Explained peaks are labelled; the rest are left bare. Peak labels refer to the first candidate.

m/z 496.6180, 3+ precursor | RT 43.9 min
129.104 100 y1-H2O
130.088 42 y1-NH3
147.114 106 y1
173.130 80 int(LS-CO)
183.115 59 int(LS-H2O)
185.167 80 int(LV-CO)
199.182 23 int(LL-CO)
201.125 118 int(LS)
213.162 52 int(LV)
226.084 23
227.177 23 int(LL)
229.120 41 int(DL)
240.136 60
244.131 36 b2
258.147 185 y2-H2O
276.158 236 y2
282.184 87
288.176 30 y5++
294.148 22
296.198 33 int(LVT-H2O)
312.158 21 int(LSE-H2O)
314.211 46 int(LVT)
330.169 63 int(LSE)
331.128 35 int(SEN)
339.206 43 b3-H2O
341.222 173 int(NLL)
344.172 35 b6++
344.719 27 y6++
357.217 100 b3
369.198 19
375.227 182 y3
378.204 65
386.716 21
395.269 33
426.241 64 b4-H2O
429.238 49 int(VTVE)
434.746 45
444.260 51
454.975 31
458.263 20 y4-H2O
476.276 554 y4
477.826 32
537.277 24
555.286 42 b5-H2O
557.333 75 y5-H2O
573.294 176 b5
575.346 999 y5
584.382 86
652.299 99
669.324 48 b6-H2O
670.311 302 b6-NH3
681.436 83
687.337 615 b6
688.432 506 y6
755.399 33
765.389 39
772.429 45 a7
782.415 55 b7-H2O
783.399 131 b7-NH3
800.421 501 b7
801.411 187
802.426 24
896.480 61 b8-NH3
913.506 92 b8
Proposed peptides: {"KDLSENLLVTVEK": "near certain"}
PTMs: none
Theoretical neutral mass: 1486.8243 Da
Error: +5.3 ppm
Cleavages seen: 10 of 12
Source protein: Tetratricopeptide repeat protein 39B (TTC39B, Q5VTQ0)
Protein positions: 554-566
Precursor neutral mass: 1486.832 Da
Order taken from the database: K1-D2, S4-E5

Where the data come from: Source species: Homo sapiens. The proteins had been digested by trypsin. Precursors were fragmented using HCD.